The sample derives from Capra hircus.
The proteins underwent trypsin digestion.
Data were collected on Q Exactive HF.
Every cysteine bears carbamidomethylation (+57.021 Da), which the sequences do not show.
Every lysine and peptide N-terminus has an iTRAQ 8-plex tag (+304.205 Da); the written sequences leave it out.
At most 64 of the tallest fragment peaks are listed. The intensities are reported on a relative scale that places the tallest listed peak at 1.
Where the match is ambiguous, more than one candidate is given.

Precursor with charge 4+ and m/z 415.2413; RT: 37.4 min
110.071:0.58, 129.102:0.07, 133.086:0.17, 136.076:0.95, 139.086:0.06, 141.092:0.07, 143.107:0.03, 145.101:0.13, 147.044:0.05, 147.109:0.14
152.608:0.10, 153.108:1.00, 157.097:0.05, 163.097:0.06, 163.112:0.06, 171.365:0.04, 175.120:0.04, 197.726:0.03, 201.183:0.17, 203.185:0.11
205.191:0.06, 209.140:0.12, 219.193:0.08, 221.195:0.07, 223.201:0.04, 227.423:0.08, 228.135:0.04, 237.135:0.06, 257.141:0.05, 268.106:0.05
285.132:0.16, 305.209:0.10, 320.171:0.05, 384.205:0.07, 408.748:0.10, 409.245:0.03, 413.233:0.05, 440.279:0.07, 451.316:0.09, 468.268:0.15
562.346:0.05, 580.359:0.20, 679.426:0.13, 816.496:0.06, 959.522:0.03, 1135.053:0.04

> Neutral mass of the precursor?
Take the m/z, subtract 1.00728, multiply what remains by 4, and you get 1656.936 Da.

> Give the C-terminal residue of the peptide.
Lysine, i.e. K.

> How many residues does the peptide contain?
Residue count: 9.

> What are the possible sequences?
YAGVFHVEK
Reliability: almost certain, 98%

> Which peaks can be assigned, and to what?
H immonium at 110.071, Y immonium at 136.076, internal-AGV at 228.135, tag ion at 305.209, y4²⁺ at 408.748, a1 at 440.279, y1 at 451.316, b1 at 468.268, y2-H2O at 562.346, y2 at 580.359, y3 at 679.426, y4 at 816.496